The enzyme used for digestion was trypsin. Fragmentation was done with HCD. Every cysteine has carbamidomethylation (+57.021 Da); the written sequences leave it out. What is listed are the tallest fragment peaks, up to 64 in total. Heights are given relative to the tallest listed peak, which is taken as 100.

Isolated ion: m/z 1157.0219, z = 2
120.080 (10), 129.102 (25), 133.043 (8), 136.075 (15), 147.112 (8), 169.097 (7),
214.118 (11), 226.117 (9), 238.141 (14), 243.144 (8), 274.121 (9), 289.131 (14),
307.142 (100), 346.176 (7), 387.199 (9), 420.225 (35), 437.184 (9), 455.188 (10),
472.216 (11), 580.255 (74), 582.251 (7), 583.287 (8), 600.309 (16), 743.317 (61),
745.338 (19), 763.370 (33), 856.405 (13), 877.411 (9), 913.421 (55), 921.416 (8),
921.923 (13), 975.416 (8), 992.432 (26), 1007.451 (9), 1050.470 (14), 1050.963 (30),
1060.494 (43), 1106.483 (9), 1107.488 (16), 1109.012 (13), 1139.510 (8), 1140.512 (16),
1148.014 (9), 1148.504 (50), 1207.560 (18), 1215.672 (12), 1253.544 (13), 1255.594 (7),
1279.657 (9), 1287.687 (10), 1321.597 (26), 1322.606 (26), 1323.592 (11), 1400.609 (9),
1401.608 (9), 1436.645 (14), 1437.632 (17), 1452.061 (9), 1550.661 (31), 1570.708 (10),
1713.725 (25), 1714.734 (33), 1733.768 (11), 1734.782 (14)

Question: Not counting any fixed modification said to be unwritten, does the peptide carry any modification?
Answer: No, nothing to report.

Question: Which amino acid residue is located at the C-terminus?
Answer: Lysine (K)

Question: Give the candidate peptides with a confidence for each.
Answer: VNSGNKYNDNFFGLYCICK
Est. probability: 99%
Could also be: none

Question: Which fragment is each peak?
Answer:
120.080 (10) [immonium F], 129.102 (25) [y1-H2O], 133.043 (8) [immonium C(cam)], 136.075 (15) [immonium Y], 147.112 (8) [y1], 169.097 (7) [unknown],
214.118 (11) [b2], 226.117 (9) [unknown], 238.141 (14) [unknown], 243.144 (8) [internal NK], 274.121 (9) [internal CI], 289.131 (14) [y2-H2O],
307.142 (100) [y2], 346.176 (7) [unknown], 387.199 (9) [internal SGNK], 420.225 (35) [y3], 437.184 (9) [internal LYC], 455.188 (10) [b5-NH3],
472.216 (11) [b5], 580.255 (74) [y4], 582.251 (7) [unknown], 583.287 (8) [b6-NH3], 600.309 (16) [b6], 743.317 (61) [y5],
745.338 (19) [unknown], 763.370 (33) [b7], 856.405 (13) [y6], 877.411 (9) [b8], 913.421 (55) [y7], 921.416 (8) [y14 2+],
921.923 (13) [y14 2+ isotope], 975.416 (8) [b9-NH3], 992.432 (26) [b9], 1007.451 (9) [unknown], 1050.470 (14) [y17 2+], 1050.963 (30) [y17 2+ isotope],
1060.494 (43) [y8], 1106.483 (9) [b10], 1107.488 (16) [y18 2+], 1109.012 (13) [unknown], 1139.510 (8) [unknown], 1140.512 (16) [unknown],
1148.014 (9) [parent-H2O 2+], 1148.504 (50) [parent-NH3 2+], 1207.560 (18) [y9], 1215.672 (12) [unknown], 1253.544 (13) [b11], 1255.594 (7) [unknown],
1279.657 (9) [unknown], 1287.687 (10) [unknown], 1321.597 (26) [y10], 1322.606 (26) [y10 isotope], 1323.592 (11) [unknown], 1400.609 (9) [b12],
1401.608 (9) [b12 isotope], 1436.645 (14) [y11], 1437.632 (17) [unknown], 1452.061 (9) [unknown], 1550.661 (31) [y12], 1570.708 (10) [b14],
1713.725 (25) [y13], 1714.734 (33) [y13 isotope], 1733.768 (11) [b15], 1734.782 (14) [b15 isotope]